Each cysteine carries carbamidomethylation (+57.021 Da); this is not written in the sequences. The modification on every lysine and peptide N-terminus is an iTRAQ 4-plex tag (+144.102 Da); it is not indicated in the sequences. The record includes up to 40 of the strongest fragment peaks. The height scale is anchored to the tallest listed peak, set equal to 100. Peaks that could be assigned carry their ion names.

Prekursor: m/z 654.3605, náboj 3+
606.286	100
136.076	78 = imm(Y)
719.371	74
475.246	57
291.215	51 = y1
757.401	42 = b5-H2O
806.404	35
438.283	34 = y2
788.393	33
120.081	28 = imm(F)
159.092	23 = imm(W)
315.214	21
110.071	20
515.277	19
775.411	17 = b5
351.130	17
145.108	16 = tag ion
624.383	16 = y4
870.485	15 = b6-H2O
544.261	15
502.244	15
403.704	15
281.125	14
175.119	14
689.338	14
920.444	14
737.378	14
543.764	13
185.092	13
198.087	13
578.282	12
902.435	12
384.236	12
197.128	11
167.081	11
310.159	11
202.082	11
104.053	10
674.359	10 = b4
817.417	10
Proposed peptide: LWTETIYQSASVFK
Posterior probability: 0.90
Mods: only the fixed ones
Precursor mass error: +2.4 ppm
Share of listed intensity explained: 35%
Bond coverage: 5 of 13
From protein: SEC14-like protein 1 (Sec14l1, A8Y5H7)
Residues: 519-532
Species: Mus musculus
Precursor neutral mass: 1960.060 Da
Residues whose order the peaks leave open: L1-E4, I6-A10, S11-V12

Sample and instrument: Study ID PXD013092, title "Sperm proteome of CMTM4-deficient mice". Sample organism: Mus musculus. Cleaved with trypsin. Spectra from Q Exactive.